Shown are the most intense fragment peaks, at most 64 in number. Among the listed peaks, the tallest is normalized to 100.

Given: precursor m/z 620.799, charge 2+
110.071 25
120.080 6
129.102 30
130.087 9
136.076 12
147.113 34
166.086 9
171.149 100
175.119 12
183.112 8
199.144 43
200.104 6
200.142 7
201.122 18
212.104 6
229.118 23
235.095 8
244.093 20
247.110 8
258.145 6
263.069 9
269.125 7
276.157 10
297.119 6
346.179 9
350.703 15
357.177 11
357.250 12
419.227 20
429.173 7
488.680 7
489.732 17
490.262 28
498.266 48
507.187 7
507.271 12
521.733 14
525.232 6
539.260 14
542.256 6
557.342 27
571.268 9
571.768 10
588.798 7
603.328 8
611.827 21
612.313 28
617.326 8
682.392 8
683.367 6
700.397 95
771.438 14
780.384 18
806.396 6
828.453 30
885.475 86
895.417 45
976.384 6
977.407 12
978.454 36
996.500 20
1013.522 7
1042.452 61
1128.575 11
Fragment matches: 147.113 y1 +K, 276.157 y2 +E, 617.326 y5 +NNL, 780.384 y6 +Y, 895.417 y7 +D, 1042.452 y8 +M(+15.99), 521.733 y8^2, 571.268 y9^2 +V, 199.144 b2 +VV, 346.179 b3 +M(+15.99), 129.102 y1-18, 130.087 y1-17, 258.145 y2-18, 978.454 y8-64, 489.732 y8-64^2, 171.149 a2, 588.798 precursor-64^2, 357.177 internal NLE, 507.187 internal DYNN, 136.076 imm(Y), 571.768 y9^2 M+1
Top candidate: VVM(+15.99)DYNNLEK
Estimated probability: 0.99
Modified residues: oxidation on M3; Monoisotopic mass: 1239.5805 Da; Matched intensity: 40%

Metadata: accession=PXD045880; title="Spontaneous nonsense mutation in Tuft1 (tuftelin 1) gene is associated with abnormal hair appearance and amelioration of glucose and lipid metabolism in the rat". Derived from Rattus norvegicus. Conditions of this sample: strain: BXH6 recombinant inbred; material: liver; genotype: wild type. Protease for the digest: trypsin. Fragmentation: HCD; instrument: Orbitrap Exploris 480.